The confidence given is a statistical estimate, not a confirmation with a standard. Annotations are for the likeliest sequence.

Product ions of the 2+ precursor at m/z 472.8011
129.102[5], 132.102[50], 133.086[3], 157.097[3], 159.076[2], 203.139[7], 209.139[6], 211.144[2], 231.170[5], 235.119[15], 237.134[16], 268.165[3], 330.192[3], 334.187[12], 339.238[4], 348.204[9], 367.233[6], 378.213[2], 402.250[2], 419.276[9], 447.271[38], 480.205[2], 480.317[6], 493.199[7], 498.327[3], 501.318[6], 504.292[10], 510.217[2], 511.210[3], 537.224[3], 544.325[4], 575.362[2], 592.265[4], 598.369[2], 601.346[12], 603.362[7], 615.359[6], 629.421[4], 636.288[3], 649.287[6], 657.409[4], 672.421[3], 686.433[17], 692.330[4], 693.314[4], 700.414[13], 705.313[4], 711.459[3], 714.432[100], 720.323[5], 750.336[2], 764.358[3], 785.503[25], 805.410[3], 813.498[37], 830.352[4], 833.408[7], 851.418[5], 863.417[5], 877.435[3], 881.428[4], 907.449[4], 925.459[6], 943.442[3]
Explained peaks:
mz,ion
132.102,y(1) +I
231.170,y(2) +V
498.327,y(5) +PLG
211.144,b(2) +LP
348.204,b(3) +H
447.271,b(4) +V
544.325,b(5) +P
657.409,b(6) +L
714.432,b(7) +G
813.498,b(8) +V
330.192,b(3)-H2O
419.276,a(4)
686.433,a(7)
785.503,a(8)
129.102,int(GV-CO)
157.097,int(GV)
209.139,int(HV-CO)
235.119,int(PH)
237.134,int(HV)
268.165,int(PLG)
334.187,int(PHV)
367.233,int(VPLG)
601.346,int(PHVPLG)
Interpretation: LPHVPLGVI
Reliability: confident, 99%
Modified residues: none; Theoretical neutral mass: 943.5855 Da; Mass error: +2.3 ppm; Intensity explained: 68%; Bonds covered: 7 of 8; Protein match: Lipid droplet-regulating VLDL assembly factor AUP1 (AUP1, Q9Y679); Species: Homo sapiens; Stretches of unproven order: L1-P2

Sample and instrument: The sample was prepared from Homo sapiens. Cryomilled cell lysis, HLA-I immunoaffinity purification with W6/32, acid elution, RP-HPLC fractionation pooled into 9 pools, iRT peptides spiked; DDA LC-MS/MS on Q Exactive Plus. Recorded for this sample: strain: C1R.B*07:02; material: B-lymphoblastoid cells; genotype: transfected with HLA-B*07:02; treatment: uninfected; extract: HLA class I peptides immunopurified with W6/32 antibody; fraction: pool 8. No protease digestion was performed before the peptides were measured.